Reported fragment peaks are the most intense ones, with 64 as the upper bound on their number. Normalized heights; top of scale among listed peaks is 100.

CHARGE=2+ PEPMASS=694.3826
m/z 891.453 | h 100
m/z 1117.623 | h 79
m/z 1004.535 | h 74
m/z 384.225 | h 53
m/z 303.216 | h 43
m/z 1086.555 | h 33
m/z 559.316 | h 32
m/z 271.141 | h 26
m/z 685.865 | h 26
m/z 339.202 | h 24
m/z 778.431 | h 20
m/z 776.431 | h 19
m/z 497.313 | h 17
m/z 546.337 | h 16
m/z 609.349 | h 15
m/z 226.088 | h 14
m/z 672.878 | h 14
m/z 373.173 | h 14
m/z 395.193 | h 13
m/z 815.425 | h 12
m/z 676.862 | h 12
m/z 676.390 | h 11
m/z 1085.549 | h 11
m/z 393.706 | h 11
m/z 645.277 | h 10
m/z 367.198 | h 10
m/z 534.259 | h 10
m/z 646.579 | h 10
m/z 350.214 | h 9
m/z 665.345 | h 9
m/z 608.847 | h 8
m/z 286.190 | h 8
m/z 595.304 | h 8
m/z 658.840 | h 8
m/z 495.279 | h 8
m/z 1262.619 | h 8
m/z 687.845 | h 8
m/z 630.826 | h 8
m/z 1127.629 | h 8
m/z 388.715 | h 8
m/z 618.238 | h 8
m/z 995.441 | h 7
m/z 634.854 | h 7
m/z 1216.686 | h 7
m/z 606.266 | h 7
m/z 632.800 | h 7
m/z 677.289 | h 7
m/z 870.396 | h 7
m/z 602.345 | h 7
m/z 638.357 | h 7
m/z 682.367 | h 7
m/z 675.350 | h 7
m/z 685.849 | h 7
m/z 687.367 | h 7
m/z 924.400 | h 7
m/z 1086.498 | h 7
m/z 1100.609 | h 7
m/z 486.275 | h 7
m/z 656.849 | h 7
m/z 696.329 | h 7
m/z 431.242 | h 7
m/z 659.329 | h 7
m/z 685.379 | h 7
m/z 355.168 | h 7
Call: NGVLIDTEKDKR (0.99)
Calculated mass: 1386.7467 Da
Bond coverage: 7 of 11
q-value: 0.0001
Observed mass: 1386.751 Da
Order taken from the database: N1-G2, T7-E8, K9-D10, K11-R12
Fragment matches: b3 271.141 | y2-NH3 286.190 | y2 303.216 | b4-NH3 367.198 | internal EKD 373.173 | b4 384.225 | y6^2 388.715 | b5 497.313 | y4 546.337 | y9^2 559.316 | b6-NH3 595.304 | y10^2 608.847 | parent-H2O^2 685.379 | parent-NH3^2 685.865 | y6 776.431 | y7 891.453 | y8 1004.535 | b10 1085.549 | y9-NH3 1100.609 | y9 1117.623 | y10 1216.686

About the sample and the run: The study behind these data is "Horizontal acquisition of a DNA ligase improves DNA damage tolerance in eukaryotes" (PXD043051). Organism: Adineta vaga. Cleaved with trypsin. Note that the instrument was timsTOF Pro.